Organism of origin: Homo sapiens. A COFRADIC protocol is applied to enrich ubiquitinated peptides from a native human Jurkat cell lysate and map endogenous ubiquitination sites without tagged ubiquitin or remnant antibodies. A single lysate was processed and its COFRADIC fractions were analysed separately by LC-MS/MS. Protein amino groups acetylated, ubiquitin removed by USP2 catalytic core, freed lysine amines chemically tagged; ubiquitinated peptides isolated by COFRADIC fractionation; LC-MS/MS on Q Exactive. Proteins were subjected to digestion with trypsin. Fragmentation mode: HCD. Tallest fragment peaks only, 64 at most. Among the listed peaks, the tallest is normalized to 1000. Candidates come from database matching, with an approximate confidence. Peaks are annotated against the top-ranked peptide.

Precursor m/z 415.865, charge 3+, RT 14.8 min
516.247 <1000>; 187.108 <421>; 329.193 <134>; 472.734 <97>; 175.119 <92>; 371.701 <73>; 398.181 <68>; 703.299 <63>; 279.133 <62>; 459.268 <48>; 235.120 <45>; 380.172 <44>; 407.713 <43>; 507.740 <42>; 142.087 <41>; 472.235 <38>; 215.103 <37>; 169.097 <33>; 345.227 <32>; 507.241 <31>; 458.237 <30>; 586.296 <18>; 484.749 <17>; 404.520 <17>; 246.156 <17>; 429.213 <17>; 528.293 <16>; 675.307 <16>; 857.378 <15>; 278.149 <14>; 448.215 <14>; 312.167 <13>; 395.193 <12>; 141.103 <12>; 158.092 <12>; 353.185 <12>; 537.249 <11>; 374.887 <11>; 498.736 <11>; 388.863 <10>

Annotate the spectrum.
175.119 → y1
329.193 → y3
458.237 → y4
586.296 → y5
371.701 → y6(2+)
429.213 → y7(2+)
472.734 → y8(2+)
516.247 → y9(2+)
215.103 → b2
158.092 → y1-17
312.167 → y3-17
507.241 → y9-18(2+)
507.740 → y9-17(2+)
187.108 → a2

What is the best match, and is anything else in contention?
DVSSDRQEPGR (high)

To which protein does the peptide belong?
Coiled-coil alpha-helical rod protein 1 (CCHCR1, Q8TD31), residues 64 to 74.

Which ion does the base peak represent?
That peak, m/z 516.247, is y9(2+): the last 9 residues (SSDRQEPGR), charge 2+.